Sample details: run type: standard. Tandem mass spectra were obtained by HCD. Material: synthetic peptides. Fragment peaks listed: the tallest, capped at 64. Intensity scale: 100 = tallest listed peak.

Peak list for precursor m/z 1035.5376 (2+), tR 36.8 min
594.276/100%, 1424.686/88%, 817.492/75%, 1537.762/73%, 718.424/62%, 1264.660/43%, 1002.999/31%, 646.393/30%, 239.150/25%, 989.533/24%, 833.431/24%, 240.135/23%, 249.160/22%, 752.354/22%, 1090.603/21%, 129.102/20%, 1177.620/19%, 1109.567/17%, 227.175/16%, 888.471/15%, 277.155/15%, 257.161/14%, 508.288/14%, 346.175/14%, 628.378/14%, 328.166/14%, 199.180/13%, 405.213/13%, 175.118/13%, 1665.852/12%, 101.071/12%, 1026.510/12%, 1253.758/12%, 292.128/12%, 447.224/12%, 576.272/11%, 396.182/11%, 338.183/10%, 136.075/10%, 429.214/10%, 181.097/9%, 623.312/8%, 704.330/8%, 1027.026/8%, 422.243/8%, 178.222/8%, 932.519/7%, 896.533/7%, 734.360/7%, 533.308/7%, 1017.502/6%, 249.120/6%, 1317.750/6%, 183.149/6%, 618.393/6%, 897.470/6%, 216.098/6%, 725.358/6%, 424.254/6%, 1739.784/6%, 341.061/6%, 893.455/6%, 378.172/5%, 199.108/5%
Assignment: LYQKLC[Carbamidomethyl]SSTGDVPIGIYR
Estimated confidence: very strong, 99%
Mods: carbamidomethylation on C6 | Calculated mass: 2069.0616 Da | Mass error: -0.4 ppm | Bonds covered: 14 of 17 | Precursor neutral mass: 2069.061 Da
Ion assignments: 175.118 -> y1 | 338.183 -> y2 | 508.288 -> y4 | 718.424 -> y6 | 817.492 -> y7 | 932.519 -> y8 | 989.533 -> y9 | 1177.620 -> y11 | 1264.660 -> y12 | 1424.686 -> y13 | 1537.762 -> y14 | 1665.852 -> y15 | 833.431 -> y15 2+ | 897.470 -> y16 2+ | 277.155 -> b2 | 405.213 -> b3 | 533.308 -> b4 | 646.393 -> b5 | 893.455 -> b7 | 725.358 -> b13 2+ | 704.330 -> y13-NH3 2+ | 628.378 -> b5-H2O | 249.160 -> a2 | 618.393 -> a5 | 1027.026 -> prec-NH3 2+ | 257.161 -> internal-QK | 292.128 -> internal-YQ | 101.071 -> imm. Q | 136.075 -> imm. Y